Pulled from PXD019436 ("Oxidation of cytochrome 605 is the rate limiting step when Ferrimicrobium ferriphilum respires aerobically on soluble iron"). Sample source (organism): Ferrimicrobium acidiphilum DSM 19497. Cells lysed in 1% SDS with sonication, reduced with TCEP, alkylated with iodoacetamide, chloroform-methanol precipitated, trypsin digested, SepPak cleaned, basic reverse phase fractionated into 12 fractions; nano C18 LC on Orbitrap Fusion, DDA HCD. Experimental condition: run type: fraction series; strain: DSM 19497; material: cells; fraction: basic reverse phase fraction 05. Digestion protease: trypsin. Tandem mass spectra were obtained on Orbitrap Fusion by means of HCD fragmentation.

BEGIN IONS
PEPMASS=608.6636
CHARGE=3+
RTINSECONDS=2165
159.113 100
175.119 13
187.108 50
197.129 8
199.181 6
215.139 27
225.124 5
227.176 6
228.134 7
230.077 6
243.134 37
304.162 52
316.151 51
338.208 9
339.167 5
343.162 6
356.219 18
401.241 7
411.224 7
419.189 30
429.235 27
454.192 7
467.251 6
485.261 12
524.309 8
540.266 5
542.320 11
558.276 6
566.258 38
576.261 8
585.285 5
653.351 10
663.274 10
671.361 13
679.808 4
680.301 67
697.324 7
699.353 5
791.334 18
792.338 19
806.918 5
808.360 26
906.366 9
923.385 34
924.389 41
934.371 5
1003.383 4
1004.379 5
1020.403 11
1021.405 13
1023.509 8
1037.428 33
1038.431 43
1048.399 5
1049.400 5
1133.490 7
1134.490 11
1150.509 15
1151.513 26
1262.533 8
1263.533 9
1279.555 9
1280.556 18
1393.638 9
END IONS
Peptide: LVTLSSVTPWISNHGGR
Confidence: very likely
PTMs: none
Molecular formula: C81H130N24O24
Bond coverage: 4 of 16
Protein match: (S)-mandelate dehydrogenase (mdlB1, A0A0D8FUZ0)
Neutral mass: 1822.969 Da
Residues the ladder does not order: L1-L4, S5-T8, P9-S12, N13-G16
Annotation: 175.119 [y1] | 540.266 [y5] | 699.353 [y13++] | 1023.509 [y9]
Probable second peptide in the scan: SVEILELNDQNFDER, charge 3, m/z 607.63; its peaks: 187.108 [b2] | 304.162 [y2] | 316.151 [b3] | 419.189 [y3] | 429.235 [b4] | 542.320 [b5] | 566.258 [y4] | 671.361 [b6] | 680.301 [y5] | 808.360 [y6] | 923.385 [y7] | 1037.428 [y8] | 1150.509 [y9] | 1279.555 [y10]